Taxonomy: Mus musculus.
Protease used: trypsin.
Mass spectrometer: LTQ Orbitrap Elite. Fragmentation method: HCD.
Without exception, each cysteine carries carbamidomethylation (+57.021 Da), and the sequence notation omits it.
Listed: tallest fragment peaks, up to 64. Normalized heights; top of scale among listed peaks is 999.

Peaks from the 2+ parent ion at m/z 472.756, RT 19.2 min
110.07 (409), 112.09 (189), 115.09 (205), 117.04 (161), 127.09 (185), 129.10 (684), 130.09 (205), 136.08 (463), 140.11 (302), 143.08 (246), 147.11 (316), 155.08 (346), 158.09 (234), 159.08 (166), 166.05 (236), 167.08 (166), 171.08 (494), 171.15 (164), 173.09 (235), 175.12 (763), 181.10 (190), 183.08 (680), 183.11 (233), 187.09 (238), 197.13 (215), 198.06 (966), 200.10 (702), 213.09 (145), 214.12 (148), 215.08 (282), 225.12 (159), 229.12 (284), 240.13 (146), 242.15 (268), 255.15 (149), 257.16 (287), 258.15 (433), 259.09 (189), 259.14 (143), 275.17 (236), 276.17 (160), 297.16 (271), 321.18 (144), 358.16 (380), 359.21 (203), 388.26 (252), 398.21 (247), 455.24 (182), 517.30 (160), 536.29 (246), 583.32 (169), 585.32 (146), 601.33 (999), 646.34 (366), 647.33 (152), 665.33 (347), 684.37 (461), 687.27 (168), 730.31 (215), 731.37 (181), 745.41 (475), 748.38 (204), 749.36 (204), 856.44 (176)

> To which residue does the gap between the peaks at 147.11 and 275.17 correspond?
Gap of 128.06 observed, consistent with residue mass 128.06 for glutamine (Q).

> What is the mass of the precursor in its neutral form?
By the relation M = (m/z − 1.00728) × 2, M is 943.497 Da.

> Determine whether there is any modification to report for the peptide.
No, nothing to report.

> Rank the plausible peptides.
AQVEELQK
Posterior probability: 0.99

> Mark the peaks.
129.10 y1-H2O; 130.09 y1-NH3; 147.11 y1; 183.08 b2-NH3; 200.10 b2; 257.16 y2-H2O; 258.15 y2-NH3; 275.17 y2; 358.16 internal VEE; 388.26 y3; 517.30 y4; 646.34 y5; 745.41 y6; 856.44 y7-NH3

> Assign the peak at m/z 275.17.
The identity of the m/z 275.17 peak is y2: the last 2 residues (QK), charge 1+.

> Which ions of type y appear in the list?
y1, y2, y3, y4, y5 and y6.